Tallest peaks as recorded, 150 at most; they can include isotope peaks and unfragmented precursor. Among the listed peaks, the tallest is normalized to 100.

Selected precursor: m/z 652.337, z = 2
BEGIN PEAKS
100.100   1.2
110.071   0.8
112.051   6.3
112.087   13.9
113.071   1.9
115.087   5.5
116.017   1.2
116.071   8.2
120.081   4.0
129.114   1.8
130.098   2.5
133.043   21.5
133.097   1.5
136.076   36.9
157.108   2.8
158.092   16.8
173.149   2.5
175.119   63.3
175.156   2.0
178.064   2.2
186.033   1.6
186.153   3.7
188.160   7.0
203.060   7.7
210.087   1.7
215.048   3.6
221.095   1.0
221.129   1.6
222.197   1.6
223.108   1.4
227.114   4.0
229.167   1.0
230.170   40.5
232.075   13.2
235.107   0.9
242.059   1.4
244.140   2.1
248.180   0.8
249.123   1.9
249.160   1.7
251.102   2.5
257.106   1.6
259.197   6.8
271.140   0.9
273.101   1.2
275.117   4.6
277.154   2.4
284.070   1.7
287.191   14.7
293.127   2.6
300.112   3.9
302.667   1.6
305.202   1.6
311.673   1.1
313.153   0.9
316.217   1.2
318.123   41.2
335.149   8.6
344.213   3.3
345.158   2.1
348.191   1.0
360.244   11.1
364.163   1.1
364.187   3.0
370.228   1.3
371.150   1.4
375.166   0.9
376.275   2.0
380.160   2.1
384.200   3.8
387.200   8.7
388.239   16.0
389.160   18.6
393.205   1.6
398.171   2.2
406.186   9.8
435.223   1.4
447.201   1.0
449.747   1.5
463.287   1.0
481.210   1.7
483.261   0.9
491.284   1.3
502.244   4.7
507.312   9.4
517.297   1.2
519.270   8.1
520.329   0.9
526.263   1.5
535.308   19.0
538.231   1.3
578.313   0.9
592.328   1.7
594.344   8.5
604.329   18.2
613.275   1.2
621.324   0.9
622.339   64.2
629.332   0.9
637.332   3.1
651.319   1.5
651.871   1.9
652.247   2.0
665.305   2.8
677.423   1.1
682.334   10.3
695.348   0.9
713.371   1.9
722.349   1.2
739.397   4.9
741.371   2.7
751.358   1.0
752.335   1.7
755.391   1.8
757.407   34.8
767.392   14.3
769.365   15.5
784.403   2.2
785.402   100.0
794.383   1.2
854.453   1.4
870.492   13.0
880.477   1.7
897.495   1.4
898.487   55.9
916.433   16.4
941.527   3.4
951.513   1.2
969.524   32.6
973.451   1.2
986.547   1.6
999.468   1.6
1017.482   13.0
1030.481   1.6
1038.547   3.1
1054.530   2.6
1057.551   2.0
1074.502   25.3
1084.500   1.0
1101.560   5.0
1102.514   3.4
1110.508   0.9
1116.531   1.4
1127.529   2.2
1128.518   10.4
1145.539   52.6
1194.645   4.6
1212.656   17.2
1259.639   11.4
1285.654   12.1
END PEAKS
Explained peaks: 175.119 y1 | 335.149 y2 | 406.186 y3 | 519.270 y4 | 682.334 y5 | 769.365 y6 | 916.433 y7 | 1017.482 y8 | 287.191 b1 | 388.239 b2 | 535.308 b3 | 622.339 b4 | 785.402 b5 | 898.487 b6 | 969.524 b7 | 157.108 y1-H2O | 158.092 y1-NH3 | 318.123 y2-NH3 | 389.160 y3-NH3 | 502.244 y4-NH3 | 665.305 y5-NH3 | 751.358 y6-H2O | 752.335 y6-NH3 | 999.468 y8-H2O | 370.228 b2-H2O | 517.297 b3-H2O | 604.329 b4-H2O | 767.392 b5-H2O | 880.477 b6-H2O | 951.513 b7-H2O | 259.197 a1 | 360.244 a2 | 507.312 a3 | 594.344 a4 | 757.407 a5 | 870.492 a6 | 941.527 a7 | 221.129 internal TF-CO | 223.108 internal SY-CO | 232.075 internal AC[+57.0215] | 235.107 internal FS | 249.123 internal TF | 249.160 internal YL-CO | 251.102 internal SY | 277.154 internal YL | 345.158 internal LAC[+57.0215] | 348.191 internal YLA | 364.187 internal SYL | 380.160 internal FSY-H2O | 398.171 internal FSY | 435.223 internal SYLA | 112.087 immonium R-NH3 | 120.081 immonium F | 129.114 immonium R | 133.043 immonium C(cam) | 136.076 immonium Y | 230.170 tag ion
Assignment: [+229.1629]-GTFSYLAC[+57.0215]R [confident, 99%]
Mods: a TMT 6/10/11-plex tag on the N-terminus and carbamidomethylation on C8
Chemical formula: C55[13C]4H91N14[15N]O16S
Theoretical neutral mass: 1302.6593 Da
Explained intensity: 72%
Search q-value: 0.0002
Observed mass: 1302.659 Da
Order taken from the database: none

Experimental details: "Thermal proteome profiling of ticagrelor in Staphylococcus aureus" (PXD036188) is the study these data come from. The analysed material came from Staphylococcus aureus. Cells or lysate treated with ticagrelor doses, heated across a temperature range; soluble protein collected, processed by modified SP3, trypsin-digested, TMT-labelled, analysed by shotgun LC-MS/MS on a Q Exactive Orbitrap. Sample conditions: tmt mix: ticagrelor doses and temperatures (2D thermal proteome profiling). The digesting enzyme was trypsin. Measured on Q Exactive.